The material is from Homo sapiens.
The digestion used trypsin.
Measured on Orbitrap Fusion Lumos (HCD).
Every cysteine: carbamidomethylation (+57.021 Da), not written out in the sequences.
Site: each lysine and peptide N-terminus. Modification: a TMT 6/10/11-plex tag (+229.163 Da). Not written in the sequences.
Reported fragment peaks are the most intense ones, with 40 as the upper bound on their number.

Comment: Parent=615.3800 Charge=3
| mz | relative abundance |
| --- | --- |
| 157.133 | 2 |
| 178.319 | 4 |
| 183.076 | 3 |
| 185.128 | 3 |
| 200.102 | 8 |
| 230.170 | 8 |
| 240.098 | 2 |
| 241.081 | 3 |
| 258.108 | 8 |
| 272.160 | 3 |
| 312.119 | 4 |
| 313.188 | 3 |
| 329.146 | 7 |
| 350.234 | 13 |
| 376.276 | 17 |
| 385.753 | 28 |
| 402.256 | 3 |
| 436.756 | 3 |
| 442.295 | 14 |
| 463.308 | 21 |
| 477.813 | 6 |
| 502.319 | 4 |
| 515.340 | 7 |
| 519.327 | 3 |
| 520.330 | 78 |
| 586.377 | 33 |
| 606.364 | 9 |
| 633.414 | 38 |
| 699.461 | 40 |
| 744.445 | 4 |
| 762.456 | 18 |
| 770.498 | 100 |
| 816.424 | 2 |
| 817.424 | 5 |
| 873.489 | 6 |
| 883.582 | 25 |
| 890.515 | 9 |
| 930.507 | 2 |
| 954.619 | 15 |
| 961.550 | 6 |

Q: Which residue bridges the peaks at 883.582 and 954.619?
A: gap=71.037; residue=alanine (A); residue mass=71.037

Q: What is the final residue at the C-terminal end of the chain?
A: Lysine (K).

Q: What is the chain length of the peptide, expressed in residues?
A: Number of residues: 14.

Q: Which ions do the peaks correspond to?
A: 376.276: y(1); 463.308: y(2); 520.330: y(3); 633.414: y(4); 762.456: y(5); 890.515: y(6); 961.550: y(7); 402.256: b(2); 515.340: b(3); 586.377: b(4); 699.461: b(5); 770.498: b(6); 883.582: b(7); 954.619: b(8); 502.319: y(3)-H2O; 744.445: y(5)-H2O; 873.489: y(6)-NH3; 436.756: y(6)-H2O++; 157.133: int(AL-CO); 185.128: int(AL); 200.102: int(AQ); 240.098: int(QE-H2O); 258.108: int(QE); 313.188: int(IAQ); 329.146: int(AQE); 230.170: tag ion

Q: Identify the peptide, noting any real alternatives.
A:
- TALALAIAQELGSK	secure

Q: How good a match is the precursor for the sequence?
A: -0.1 ppm, based on a calculated m/z of 615.3801.

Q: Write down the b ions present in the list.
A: b2, b3, b4, b5, b6, b7 and b8.